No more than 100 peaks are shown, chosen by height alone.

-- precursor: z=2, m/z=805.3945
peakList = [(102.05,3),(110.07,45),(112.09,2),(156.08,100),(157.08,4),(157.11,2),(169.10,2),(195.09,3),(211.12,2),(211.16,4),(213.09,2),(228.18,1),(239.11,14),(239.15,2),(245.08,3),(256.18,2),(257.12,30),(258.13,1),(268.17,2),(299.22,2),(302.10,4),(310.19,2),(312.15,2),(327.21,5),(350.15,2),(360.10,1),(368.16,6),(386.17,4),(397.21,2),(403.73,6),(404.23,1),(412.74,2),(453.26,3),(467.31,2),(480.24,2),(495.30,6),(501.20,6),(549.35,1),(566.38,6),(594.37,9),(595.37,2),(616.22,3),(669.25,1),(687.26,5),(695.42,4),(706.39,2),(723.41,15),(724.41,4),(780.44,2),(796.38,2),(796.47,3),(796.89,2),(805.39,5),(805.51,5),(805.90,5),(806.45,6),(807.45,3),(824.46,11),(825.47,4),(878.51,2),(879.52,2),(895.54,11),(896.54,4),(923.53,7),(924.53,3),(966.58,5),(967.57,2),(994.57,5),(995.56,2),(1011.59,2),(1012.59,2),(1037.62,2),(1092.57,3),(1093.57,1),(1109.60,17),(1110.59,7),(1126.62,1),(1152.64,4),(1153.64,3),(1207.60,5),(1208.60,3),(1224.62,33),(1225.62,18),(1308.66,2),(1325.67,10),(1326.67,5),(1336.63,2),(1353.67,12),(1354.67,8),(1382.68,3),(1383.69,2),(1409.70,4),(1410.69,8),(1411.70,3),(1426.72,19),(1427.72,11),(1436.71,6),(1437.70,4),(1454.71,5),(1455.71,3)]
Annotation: 156.08 -> y1 +H | 257.12 -> y2 +T | 386.17 -> y3 +E | 501.20 -> y4 +D | 616.22 -> y5 +D | 687.26 -> y6 +A | 256.18 -> b2 +RV | 327.21 -> b3 +A | 495.30 -> b5 +PA | 594.37 -> b6 +V | 723.41 -> b7 +E | 824.46 -> b8 +T | 412.74 -> b8²⁺ | 923.53 -> b9 +V | 994.57 -> b10 +A | 1109.60 -> b11 +D | 1224.62 -> b12 +D | 1353.67 -> b13 +E | 1454.71 -> b14 +T | 239.11 -> y2-H2O | 368.16 -> y3-H2O | 669.25 -> y6-H2O | 239.15 -> b2-NH3 | 310.19 -> b3-NH3 | 706.39 -> b7-NH3 | 403.73 -> b8-H2O²⁺ | 453.26 -> b9-H2O²⁺ | 1092.57 -> b11-NH3 | 1207.60 -> b12-NH3 | 1336.63 -> b13-NH3 | 1436.71 -> b14-H2O | 228.18 -> a2 | 299.22 -> a3 | 467.31 -> a5 | 566.38 -> a6 | 695.42 -> a7 | 895.54 -> a9 | 966.58 -> a10 | 1325.67 -> a13 | 1426.72 -> a14 | 805.39 -> precursor²⁺ | 169.10 -> internal AP | 245.08 -> internal DE | 268.17 -> internal VAP | 302.10 -> internal ADD | 360.10 -> internal DDE | 397.21 -> internal PAVE | 102.05 -> Imm-E | 110.07 -> Imm-H | 112.09 -> Imm-R-NH3 | 157.08 -> y1 13C | 258.13 -> y2 13C | 595.37 -> b6 13C | 724.41 -> b7 13C | 805.90 -> precursor²⁺ 13C | 825.47 -> b8 13C | 896.54 -> a9 13C | 924.53 -> b9 13C | 967.57 -> a10 13C | 995.56 -> b10 13C | 1093.57 -> b11-NH3 13C | 1110.59 -> b11 13C | 1208.60 -> b12-NH3 13C | 1225.62 -> b12 13C | 1326.67 -> a13 13C | 1354.67 -> b13 13C | 1427.72 -> a14 13C | 1437.70 -> b14-H2O 13C | 1455.71 -> b14 13C
Top candidate: RVAPAVETVADDETH
ID confidence: secure, 99%
Modified residues: none; Calculated monoisotopic mass: 1608.7744 Da; Mass error: +0.1 ppm; Share of listed intensity explained: 87%; Bonds covered: 12 of 14; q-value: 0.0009; Neutral mass: 1608.774 Da; Residues the ladder does not order: R1-V2, P4-A5

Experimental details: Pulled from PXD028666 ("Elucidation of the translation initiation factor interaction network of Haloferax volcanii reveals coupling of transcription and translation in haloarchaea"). Sample origin: Haloferax volcanii. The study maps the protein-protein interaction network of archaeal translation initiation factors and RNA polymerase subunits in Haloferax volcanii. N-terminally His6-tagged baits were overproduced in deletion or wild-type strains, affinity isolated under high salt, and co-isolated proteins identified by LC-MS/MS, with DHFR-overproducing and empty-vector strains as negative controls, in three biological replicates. Recorded for this sample: material: cytoplasmic extract, nickel affinity eluate; extract: His6-tag co-affinity isolation, tryptic digest. The protein sample was treated with trypsin for digestion. Precursors were fragmented using HCD; instrument: LTQ Orbitrap Velos.